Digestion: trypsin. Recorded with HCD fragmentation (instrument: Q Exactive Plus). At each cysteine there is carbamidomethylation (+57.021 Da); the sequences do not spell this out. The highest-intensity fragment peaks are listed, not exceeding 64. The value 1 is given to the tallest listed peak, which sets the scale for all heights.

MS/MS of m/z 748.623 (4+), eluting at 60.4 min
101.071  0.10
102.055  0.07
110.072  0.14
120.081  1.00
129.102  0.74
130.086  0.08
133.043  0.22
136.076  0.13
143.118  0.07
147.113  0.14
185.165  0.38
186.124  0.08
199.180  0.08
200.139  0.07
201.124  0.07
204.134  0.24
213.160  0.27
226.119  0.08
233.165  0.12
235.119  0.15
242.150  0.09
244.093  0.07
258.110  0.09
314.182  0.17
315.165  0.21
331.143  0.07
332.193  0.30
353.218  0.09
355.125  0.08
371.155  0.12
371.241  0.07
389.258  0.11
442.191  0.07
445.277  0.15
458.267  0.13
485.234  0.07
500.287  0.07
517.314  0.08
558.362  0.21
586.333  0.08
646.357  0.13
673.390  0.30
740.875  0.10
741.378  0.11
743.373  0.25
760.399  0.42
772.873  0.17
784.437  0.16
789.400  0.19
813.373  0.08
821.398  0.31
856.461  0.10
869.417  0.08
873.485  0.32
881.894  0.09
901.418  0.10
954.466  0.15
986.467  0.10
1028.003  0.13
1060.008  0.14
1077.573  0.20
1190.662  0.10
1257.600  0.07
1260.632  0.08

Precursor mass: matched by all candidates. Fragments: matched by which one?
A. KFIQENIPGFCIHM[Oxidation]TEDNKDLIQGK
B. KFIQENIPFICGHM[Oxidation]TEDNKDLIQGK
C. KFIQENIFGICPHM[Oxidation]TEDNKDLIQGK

KFIQENIFGICPHM[Oxidation]TEDNKDLIQGK, candidate C.

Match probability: 99%
Annotated peaks: {"120.081": "imm(F)", "129.102": "y1-H2O", "760.399": "b6", "873.485": "b7", "821.398": "y14++", "332.193": "y3", "673.390": "y6", "743.373": "b6-NH3", "204.134": "y2", "133.043": "imm(C(cam))", "315.165": "y3-NH3", "558.362": "y5", "1077.573": "b9", "789.400": "y14-CH4SO++", "772.873": "y13++", "314.182": "y3-H2O", "954.466": "y17-CH4SO++", "445.277": "y4", "235.119": "int PH", "1060.008": "y18++", "110.072": "imm(H)", "147.113": "y1", "458.267": "y8++", "1028.003": "y18-CH4SO++", "646.357": "b5", "389.258": "b3", "741.378": "y13-CH4SO++ isotope", "740.875": "y13-CH4SO++", "986.467": "y17++", "101.071": "imm(Q)", "1190.662": "b10", "856.461": "b7-NH3", "901.418": "y15++", "242.150": "int IQ", "258.110": "int QE", "517.314": "b4", "130.086": "y1-NH3", "869.417": "y15-CH4SO++", "186.124": "b3-H2O++", "244.093": "int EN", "371.241": "b3-H2O", "500.287": "b4-NH3", "331.143": "int GIC", "485.234": "int IQEN", "102.055": "imm(E)"}